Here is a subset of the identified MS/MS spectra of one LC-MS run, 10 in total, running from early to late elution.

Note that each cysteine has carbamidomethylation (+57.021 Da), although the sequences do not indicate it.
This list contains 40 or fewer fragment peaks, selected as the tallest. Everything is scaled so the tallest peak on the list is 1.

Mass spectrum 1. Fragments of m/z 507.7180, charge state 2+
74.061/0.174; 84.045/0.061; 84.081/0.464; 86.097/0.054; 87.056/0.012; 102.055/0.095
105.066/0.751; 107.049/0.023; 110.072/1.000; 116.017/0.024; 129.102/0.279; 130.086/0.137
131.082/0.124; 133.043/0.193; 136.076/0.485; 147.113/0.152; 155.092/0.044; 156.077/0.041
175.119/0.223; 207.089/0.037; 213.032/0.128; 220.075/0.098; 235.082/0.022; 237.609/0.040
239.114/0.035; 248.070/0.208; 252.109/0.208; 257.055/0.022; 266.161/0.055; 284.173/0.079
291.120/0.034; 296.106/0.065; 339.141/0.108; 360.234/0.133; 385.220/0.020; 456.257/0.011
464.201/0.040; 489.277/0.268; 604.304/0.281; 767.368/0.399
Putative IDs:
#1 SCYDEGKR, probability 0.99
Chemical formula: C40H63N13O16S
Calculated monoisotopic mass: 1013.4236 Da
Precursor neutral mass: 1013.421 Da
Peak assignments: 175.119 y1, 360.234 y3, 489.277 y4, 604.304 y5, 767.368 y6, 464.201 y7^2, 248.070 b2, 220.075 a2, 84.045 immonium E-H2O, 84.081 immonium K-NH3, 102.055 immonium E, 133.043 immonium C(cam), 136.076 immonium Y

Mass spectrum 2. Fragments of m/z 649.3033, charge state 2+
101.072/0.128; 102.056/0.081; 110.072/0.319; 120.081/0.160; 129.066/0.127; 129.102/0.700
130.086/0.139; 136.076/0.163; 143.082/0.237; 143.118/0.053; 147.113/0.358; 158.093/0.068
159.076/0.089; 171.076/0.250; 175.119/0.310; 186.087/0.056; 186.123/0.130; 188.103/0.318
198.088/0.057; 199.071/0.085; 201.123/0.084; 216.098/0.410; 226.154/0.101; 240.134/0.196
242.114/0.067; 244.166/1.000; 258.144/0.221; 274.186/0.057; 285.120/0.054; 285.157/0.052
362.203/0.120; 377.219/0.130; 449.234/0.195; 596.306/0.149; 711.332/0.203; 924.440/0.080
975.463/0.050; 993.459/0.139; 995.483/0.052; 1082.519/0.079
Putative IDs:
#1 NTSANVDFSSQK, probability 0.99
Chemical formula: C53H84N16O22
Calculated monoisotopic mass: 1296.5946 Da
Precursor neutral mass: 1296.592 Da
Peak assignments: 147.113 y1, 362.203 y3, 449.234 y4, 596.306 y5, 711.332 y6, 924.440 y8, 995.483 y9, 1082.519 y10, 216.098 b2, 129.102 y1-H2O, 130.086 y1-NH3, 258.144 y2-NH3, 198.088 b2-H2O, 199.071 b2-NH3, 285.120 b3-H2O, 188.103 a2, 285.157 internal-ANV, 101.072 immonium Q, 120.081 immonium F

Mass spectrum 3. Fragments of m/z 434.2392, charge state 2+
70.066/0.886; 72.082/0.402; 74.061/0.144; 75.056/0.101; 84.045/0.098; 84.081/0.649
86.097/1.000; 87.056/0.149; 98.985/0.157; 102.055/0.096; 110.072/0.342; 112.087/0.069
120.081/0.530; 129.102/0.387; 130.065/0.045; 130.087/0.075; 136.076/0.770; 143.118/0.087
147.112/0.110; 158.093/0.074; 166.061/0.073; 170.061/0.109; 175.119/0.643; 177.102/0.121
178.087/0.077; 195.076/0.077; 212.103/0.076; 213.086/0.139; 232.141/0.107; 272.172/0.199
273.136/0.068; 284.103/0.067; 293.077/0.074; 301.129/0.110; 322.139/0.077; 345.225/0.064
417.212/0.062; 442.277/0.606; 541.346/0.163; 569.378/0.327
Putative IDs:
#1 NPDVPLGR, probability 0.99
Chemical formula: C37H62N12O12
Calculated monoisotopic mass: 866.4610 Da
Precursor neutral mass: 866.464 Da
Peak assignments: 175.119 y1, 232.141 y2, 345.225 y3, 442.277 y4, 541.346 y5, 212.103 b2, 158.093 y1-NH3, 195.076 b2-NH3, 87.056 a1, 213.086 internal-PD, 70.066 immonium P, 72.082 immonium V, 86.097 immonium L/I, 112.087 immonium R-NH3

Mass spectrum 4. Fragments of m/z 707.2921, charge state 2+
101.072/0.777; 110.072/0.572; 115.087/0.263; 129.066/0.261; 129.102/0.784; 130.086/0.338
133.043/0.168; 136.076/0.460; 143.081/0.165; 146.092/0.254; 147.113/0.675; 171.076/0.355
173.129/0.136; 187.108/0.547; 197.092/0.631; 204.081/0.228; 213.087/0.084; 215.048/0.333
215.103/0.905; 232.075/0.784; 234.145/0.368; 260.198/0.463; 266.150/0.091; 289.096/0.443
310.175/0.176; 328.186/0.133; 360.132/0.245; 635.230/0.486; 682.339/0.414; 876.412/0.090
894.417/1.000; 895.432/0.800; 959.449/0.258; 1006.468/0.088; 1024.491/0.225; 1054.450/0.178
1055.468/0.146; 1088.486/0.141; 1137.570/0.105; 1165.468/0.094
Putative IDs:
#1 ACQCPDGSYDLK, probability 0.99
Chemical formula: C57H88N16O22S2
Calculated monoisotopic mass: 1412.5701 Da
Precursor neutral mass: 1412.570 Da
Peak assignments: 147.113 y1, 260.198 y2, 682.339 y6, 894.417 y8, 1054.450 y9, 232.075 b2, 360.132 b3, 129.102 y1-H2O, 130.086 y1-NH3, 876.412 y8-H2O, 204.081 a2, 635.230 internal-PDGSYD, 101.072 immonium Q, 133.043 immonium C(cam), 136.076 immonium Y

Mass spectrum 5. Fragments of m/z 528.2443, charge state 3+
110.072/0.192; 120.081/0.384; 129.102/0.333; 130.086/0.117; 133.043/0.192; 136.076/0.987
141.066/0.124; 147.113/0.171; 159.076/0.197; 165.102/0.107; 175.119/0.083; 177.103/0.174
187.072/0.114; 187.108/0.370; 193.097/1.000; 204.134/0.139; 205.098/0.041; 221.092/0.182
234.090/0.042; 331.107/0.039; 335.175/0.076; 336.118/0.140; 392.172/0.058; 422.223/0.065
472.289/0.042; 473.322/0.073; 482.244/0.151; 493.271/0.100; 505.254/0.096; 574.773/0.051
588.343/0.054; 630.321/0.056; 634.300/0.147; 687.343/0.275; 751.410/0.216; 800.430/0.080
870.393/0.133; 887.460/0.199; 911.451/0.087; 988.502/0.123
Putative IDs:
#1 GYDVCTSLGHASSTK, probability 0.99
Chemical formula: C65H103N19O25S
Calculated monoisotopic mass: 1581.7093 Da
Precursor neutral mass: 1581.711 Da
Peak assignments: 147.113 y1, 422.223 y4, 630.321 y6, 687.343 y7, 800.430 y8, 887.460 y9, 988.502 y10, 574.773 y11^2, 221.092 b2, 336.118 b3, 129.102 y1-H2O, 130.086 y1-NH3, 335.175 y7-H2O^2, 193.097 a2, 141.066 internal-AS-H2O, 159.076 internal-AS, 110.072 immonium H, 133.043 immonium C(cam), 136.076 immonium Y

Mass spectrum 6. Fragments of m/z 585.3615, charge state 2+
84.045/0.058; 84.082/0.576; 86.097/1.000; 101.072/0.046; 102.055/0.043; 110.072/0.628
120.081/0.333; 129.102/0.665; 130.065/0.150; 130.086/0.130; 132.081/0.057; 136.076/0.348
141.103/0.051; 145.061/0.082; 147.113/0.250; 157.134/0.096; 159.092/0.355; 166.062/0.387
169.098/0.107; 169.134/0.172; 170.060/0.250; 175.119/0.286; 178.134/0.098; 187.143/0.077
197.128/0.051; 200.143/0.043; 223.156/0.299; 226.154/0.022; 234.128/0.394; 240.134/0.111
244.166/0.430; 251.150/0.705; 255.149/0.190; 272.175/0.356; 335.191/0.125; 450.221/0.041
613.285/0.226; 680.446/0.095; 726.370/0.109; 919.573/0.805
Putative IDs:
#1 LHPAAPVLVPR, probability 0.90
Chemical formula: C55H92N16O12
Calculated monoisotopic mass: 1168.7081 Da
Precursor neutral mass: 1168.708 Da
Peak assignments: 175.119 y1, 272.175 y2, 680.446 y6, 919.573 y9, 251.150 b2, 255.149 y2-NH3, 223.156 a2, 141.103 internal-PA-CO, 169.098 internal-PA, 169.134 internal-PV-CO, 197.128 internal-PV, 240.134 internal-PAA, 86.097 immonium L/I, 110.072 immonium H

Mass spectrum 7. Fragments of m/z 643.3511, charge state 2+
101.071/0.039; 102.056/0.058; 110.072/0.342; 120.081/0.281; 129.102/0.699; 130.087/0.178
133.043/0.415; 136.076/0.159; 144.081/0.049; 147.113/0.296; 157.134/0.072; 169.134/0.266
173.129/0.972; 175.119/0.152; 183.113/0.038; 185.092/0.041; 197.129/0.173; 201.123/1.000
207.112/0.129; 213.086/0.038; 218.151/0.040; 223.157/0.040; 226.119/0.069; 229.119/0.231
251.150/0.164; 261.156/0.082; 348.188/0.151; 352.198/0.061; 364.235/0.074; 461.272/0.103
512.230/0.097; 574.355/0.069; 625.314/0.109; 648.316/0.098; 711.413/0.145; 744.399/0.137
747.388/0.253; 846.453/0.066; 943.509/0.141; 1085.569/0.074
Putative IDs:
#1 SLCTIHLLSNK, probability 0.99
Chemical formula: C55H96N16O17S
Calculated monoisotopic mass: 1284.6860 Da
Precursor neutral mass: 1284.688 Da
Peak assignments: 147.113 y1, 261.156 y2, 348.188 y3, 461.272 y4, 574.355 y5, 711.413 y6, 1085.569 y9, 201.123 b2, 129.102 y1-H2O, 130.087 y1-NH3, 183.113 b2-H2O, 173.129 a2, 223.157 internal-IH-CO, 251.150 internal-IH, 352.198 internal-TIH, 364.235 internal-IHL, 512.230 internal-CTIH, 110.072 immonium H, 133.043 immonium C(cam)
Probable second peptide in the scan: DLDPVVEETAAK (2+), giving 218.151 y2, 229.119 b2, 648.316 y6, 747.388 y7, 846.453 y8, 943.509 y9

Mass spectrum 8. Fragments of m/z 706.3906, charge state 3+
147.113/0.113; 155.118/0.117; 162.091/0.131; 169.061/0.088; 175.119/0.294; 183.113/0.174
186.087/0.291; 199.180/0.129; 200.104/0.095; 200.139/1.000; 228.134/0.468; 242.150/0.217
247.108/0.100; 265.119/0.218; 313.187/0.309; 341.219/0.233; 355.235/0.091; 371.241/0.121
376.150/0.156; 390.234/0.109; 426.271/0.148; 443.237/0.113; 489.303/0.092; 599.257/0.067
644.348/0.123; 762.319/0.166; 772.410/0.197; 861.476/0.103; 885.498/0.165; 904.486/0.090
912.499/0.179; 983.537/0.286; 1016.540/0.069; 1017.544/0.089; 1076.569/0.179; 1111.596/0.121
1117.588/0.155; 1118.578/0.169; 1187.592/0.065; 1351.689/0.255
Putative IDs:
#1 NILIQAIFQNTGSEVVKDK, probability 0.90
Chemical formula: C94H157N25O30
Calculated monoisotopic mass: 2116.1528 Da
Precursor neutral mass: 2116.150 Da
Peak assignments: 147.113 y1, 390.234 y3, 489.303 y4, 861.476 y8, 1076.569 y10, 1351.689 y12, 228.134 b2, 341.219 b3, 1187.592 y11-NH3, 200.139 a2, 313.187 internal-IQA, 355.235 internal-LIQ, 426.271 internal-LIQA

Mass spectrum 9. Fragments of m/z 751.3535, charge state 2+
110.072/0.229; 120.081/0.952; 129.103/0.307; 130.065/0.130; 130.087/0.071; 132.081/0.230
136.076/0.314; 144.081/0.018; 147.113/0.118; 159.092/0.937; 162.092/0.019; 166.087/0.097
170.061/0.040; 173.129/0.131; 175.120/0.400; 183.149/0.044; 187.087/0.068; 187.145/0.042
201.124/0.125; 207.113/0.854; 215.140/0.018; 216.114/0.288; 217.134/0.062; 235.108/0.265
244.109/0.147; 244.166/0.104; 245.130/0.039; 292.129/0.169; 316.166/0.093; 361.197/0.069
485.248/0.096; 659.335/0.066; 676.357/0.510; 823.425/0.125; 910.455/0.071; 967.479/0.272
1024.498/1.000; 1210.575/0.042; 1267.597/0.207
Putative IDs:
#1 SFGWGGSFPFAWR, probability 0.99
Chemical formula: C75H92N18O16
Calculated monoisotopic mass: 1500.6939 Da
Precursor neutral mass: 1500.692 Da
Peak assignments: 175.120 y1, 361.197 y2, 676.357 y5, 823.425 y6, 910.455 y7, 967.479 y8, 1024.498 y9, 1210.575 y10, 1267.597 y11, 235.108 b2, 292.129 b3, 659.335 y5-NH3, 207.113 a2, 216.114 internal-GW-CO, 217.134 internal-FP-CO, 244.109 internal-GW, 245.130 internal-FP, 316.166 internal-PFA, 120.081 immonium F, 159.092 immonium W

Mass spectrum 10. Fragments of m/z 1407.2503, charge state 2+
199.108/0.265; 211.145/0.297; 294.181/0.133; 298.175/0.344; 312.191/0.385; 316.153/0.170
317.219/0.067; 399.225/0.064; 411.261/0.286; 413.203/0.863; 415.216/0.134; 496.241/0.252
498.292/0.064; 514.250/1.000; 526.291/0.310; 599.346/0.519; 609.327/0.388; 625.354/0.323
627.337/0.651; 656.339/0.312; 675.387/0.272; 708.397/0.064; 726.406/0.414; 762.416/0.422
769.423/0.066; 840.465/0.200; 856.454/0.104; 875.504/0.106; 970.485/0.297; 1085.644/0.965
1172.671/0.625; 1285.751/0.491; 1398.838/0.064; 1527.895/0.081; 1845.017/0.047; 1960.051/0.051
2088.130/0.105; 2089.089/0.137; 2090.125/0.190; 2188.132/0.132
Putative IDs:
#1 TPISDLVEDSGTAEILSPLLSNMLAVK, probability 0.99
Chemical formula: C123H209N29O43S
Calculated monoisotopic mass: 2812.4780 Da
Precursor neutral mass: 2812.486 Da
Peak assignments: 317.219 y3, 675.387 y6, 762.416 y7, 875.504 y8, 1085.644 y10, 1172.671 y11, 1285.751 y12, 1398.838 y13, 1527.895 y14, 199.108 b2, 312.191 b3, 399.225 b4, 514.250 b5, 627.337 b6, 726.406 b7, 970.485 b9, 294.181 b3-H2O, 496.241 b5-H2O, 609.327 b6-H2O, 708.397 b7-H2O, 211.145 internal-PI, 298.175 internal-PIS, 316.153 internal-ISD, 411.261 internal-ILSP, 413.203 internal-PISD, 415.216 internal-SDLV, 526.291 internal-PISDL, 625.354 internal-PISDLV

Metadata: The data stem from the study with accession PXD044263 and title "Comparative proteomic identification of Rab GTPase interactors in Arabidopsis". The sample material stems from Arabidopsis thaliana. Proteins were digested with trypsin. The data come from Q Exactive.